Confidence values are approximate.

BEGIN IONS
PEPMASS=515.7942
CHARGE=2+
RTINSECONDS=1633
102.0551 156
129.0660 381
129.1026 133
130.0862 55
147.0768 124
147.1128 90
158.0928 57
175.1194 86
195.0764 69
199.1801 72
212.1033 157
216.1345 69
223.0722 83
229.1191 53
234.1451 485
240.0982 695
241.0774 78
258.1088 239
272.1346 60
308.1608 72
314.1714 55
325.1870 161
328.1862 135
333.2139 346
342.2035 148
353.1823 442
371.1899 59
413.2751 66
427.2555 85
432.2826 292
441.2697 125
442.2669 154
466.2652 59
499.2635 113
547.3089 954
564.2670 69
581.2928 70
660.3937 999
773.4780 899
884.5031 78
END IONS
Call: EQLLDVVSK
Est. probability: 0.99
Molecular formula: C45H79N11O16; Intensity explained: 81%; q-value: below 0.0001; From protein: UspA domain-containing protein (Celly_1213, F0RG75); Location: 61-69; Organism: Cellulophaga lytica; Stretches of unproven order: E1-Q2
Explained peaks: 660.3937 [y6] | 547.3089 [y5] | 773.4780 [y7] | 240.0982 [b2-H2O] | 234.1451 [y2] | 353.1823 [b3-H2O] | 333.2139 [y3] | 432.2826 [y4] | 258.1088 [b2] | 102.0551 [a1] | 442.2669 [y8-H2O^2+] | 342.2035 [int. LLD] | 328.1862 [int. LDV] | 129.1026 [y1-H2O] | 441.2697 [int. LLDV] | 147.1128 [y1] | 427.2555 [int. LDVV] | 884.5031 [y8-NH3] | 581.2928 [b5-H2O] | 216.1345 [y2-H2O] | 466.2652 [b4-H2O] | 371.1899 [b3] | 130.0862 [y1-NH3] | 314.1714 [int. DVV] | 229.1191 [int. LD]

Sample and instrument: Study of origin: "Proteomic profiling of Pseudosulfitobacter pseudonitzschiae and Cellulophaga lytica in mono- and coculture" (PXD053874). The study covers Cellulophaga lytica and Pseudosulfitobacter pseudonitzschiae. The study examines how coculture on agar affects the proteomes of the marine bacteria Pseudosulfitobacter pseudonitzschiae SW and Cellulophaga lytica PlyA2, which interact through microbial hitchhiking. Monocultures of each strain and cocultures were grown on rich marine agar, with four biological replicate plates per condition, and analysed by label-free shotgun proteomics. Proteins were subjected to digestion with trypsin. Fragmentation: HCD; instrument: Orbitrap Exploris 480.